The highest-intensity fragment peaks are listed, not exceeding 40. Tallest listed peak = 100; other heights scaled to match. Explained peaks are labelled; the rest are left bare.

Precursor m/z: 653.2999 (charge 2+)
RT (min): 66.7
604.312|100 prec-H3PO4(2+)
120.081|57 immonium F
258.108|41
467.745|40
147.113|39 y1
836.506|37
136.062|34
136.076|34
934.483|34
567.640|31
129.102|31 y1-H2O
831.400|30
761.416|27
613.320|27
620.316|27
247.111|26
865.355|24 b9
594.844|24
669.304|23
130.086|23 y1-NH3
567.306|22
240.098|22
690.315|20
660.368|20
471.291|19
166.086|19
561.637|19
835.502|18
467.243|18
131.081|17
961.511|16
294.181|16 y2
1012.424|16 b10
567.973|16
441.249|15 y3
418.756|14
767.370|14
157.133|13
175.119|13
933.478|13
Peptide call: GRS[Phospho]GAAGIDFFK [fairly high, 90%]
Modifications: phosphorylation on S3
Molecular formula: C55H85N16O19P
Calculated monoisotopic mass: 1304.5915 Da
Intensity explained: 31%
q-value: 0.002
Protein match: Probable outer membrane protein (PA2760, Q9I083)
Location: 95-106
Species: Pseudomonas aeruginosa
Order not shown by the fragments: G1-D9

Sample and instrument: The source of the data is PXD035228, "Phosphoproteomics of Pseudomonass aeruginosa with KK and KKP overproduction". The sample analysed here came from Pseudomonas aeruginosa PAO1. The protease here was trypsin. Instrument used: Q Exactive HF. Fragmentation used: HCD.